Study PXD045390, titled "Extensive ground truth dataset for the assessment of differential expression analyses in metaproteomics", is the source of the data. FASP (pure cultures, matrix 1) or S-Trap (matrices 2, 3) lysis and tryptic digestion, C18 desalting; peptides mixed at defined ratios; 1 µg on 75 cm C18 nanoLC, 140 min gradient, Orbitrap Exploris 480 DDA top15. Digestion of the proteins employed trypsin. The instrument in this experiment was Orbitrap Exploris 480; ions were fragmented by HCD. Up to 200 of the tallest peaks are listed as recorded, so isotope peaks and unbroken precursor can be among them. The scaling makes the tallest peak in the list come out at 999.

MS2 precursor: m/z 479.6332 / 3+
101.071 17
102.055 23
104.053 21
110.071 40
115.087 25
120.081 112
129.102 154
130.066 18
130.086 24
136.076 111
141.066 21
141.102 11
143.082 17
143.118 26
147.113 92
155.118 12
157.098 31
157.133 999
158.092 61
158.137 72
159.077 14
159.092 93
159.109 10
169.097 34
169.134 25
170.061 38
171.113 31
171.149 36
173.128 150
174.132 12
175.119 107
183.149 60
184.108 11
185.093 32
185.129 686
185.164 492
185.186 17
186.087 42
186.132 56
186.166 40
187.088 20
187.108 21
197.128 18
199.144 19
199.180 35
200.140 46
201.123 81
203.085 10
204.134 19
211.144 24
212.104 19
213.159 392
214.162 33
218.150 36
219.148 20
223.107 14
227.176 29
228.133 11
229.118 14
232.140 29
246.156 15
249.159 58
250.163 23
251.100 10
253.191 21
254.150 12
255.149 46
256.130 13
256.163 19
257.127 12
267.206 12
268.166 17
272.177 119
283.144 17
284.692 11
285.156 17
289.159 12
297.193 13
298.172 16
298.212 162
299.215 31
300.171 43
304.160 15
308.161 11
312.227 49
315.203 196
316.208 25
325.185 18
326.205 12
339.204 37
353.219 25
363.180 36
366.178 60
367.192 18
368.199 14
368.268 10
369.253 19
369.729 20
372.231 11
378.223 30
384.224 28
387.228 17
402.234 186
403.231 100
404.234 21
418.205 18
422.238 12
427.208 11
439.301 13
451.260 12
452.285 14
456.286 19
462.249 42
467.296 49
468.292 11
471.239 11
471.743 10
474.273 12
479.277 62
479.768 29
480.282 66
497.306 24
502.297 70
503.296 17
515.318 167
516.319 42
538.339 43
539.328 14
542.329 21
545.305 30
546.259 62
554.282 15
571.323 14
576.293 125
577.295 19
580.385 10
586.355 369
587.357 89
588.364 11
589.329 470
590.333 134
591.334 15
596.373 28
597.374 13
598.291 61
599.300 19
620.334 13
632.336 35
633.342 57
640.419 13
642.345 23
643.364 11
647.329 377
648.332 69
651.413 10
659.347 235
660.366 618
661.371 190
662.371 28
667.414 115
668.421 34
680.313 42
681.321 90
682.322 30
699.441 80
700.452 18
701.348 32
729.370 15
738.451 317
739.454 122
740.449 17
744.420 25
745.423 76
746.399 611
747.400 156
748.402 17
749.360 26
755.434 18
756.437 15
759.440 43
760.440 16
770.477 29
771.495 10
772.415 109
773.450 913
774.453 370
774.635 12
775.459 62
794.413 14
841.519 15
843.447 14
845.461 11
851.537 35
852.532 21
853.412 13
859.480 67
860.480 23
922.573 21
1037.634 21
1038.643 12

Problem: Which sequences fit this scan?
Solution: SLAKPVAAIAISPAK (prob. 0.99)

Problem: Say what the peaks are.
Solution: 129.102 is y1-H2O, 130.086 is y1-NH3, 147.113 is y1, 173.128 is a2, 174.132 is a2 13C, 200.140 is y2-H2O, 201.123 is b2, 218.150 is y2, 249.159 is b5²⁺, 254.150 is b3-H2O, 297.193 is y3-H2O, 315.203 is y3, 316.208 is y3 13C, 369.729 is b8²⁺, 384.224 is y4-H2O, 402.234 is y4, 497.306 is b5, 515.318 is y5, 516.319 is y5 13C, 586.355 is y6, 587.357 is y6 13C, 588.364 is y6 13C2, 596.373 is b6, 597.374 is b6 13C, 667.414 is b7, 668.421 is b7 13C, 699.441 is y7, 738.451 is b8, 739.454 is b8 13C, 770.477 is y8, 841.519 is y9, 851.537 is b9, 922.573 is b10, 1037.634 is y11, 1038.643 is y11 13C
Probably mixed in: VLVANVMGR, 2+, precursor 479.78. Ions: 175.119 is y1, 213.159 is b2, 232.140 is y2, 312.227 is b3, 363.180 is y3, 462.249 is y4, 576.293 is y5, 647.329 is y6, 746.399 is y7, 859.480 is y8